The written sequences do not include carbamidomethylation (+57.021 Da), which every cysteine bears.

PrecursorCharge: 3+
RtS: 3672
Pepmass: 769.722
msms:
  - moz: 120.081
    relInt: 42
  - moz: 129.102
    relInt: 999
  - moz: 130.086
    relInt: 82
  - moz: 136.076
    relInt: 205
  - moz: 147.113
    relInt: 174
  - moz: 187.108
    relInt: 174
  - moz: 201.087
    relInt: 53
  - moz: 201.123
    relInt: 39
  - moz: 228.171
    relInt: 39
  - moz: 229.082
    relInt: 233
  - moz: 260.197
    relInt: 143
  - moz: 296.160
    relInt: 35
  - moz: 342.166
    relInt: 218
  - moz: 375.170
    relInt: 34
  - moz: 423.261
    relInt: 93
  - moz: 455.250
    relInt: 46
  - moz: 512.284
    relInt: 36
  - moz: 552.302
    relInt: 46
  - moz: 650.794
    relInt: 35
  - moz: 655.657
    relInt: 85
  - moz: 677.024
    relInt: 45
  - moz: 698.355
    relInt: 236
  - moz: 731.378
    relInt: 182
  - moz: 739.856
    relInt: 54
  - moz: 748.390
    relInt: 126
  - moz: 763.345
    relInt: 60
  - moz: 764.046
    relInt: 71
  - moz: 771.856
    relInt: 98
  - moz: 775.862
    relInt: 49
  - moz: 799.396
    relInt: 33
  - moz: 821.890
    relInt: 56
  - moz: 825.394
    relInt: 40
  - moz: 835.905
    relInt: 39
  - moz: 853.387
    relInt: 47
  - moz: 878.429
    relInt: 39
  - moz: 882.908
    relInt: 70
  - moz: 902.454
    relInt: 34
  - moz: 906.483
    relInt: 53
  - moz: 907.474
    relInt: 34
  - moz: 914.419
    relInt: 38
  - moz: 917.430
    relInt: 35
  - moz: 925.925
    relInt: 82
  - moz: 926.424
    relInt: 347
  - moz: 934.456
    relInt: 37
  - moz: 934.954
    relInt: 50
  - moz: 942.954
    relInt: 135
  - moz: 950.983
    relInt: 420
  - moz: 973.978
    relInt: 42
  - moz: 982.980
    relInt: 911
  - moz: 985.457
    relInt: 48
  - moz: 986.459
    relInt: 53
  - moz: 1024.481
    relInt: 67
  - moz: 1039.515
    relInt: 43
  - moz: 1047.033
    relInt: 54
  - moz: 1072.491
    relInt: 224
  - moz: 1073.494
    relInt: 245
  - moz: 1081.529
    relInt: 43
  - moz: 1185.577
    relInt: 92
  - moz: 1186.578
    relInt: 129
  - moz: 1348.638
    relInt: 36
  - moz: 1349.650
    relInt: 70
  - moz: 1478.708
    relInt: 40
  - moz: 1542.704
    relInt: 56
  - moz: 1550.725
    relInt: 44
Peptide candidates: {"DVKPM(ox)SQQFRDFFIEYLK": "99%"}
Mods: oxidation on M5 | Formula: C107H159N25O30S | Explained intensity: 60% | Taxon: Caenorhabditis elegans | Measured neutral mass: 2306.144 Da | Stretches of unproven order: M5-D11
Assigned peaks:
- 120.081: Imm-F
- 129.102: y1-H2O
- 130.086: y1-NH3
- 136.076: Imm-Y
- 147.113: y1
- 187.108: a2
- 260.197: y2
- 423.261: y3
- 552.302: y4
- 655.657: y15 3+
- 698.355: y16 3+
- 731.378: y17 3+
- 748.390: p-CH4SO 3+
- 764.046: p-NH3 3+
- 821.890: b13 2+
- 878.429: b14 2+
- 902.454: y14-CH4SO 2+
- 934.456: y14 2+
- 934.954: y14 2+ M+1
- 942.954: b15 2+
- 950.983: y15-CH4SO 2+
- 973.978: y15-H2O 2+
- 982.980: y15 2+
- 1024.481: b16 2+
- 1047.033: y16 2+
- 1348.638: b11

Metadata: Sample: Caenorhabditis elegans. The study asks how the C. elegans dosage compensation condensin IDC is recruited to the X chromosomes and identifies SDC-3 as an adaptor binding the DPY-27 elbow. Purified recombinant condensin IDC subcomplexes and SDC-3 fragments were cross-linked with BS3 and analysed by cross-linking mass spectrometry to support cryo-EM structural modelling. Recorded for this sample: treatment: BS3 cross-linking; dose: 0.5 mM BS3; extract: in-gel trypsin digest of cross-linked bands. Protease for the digest: trypsin. Mass spectrometer: Orbitrap Ascend.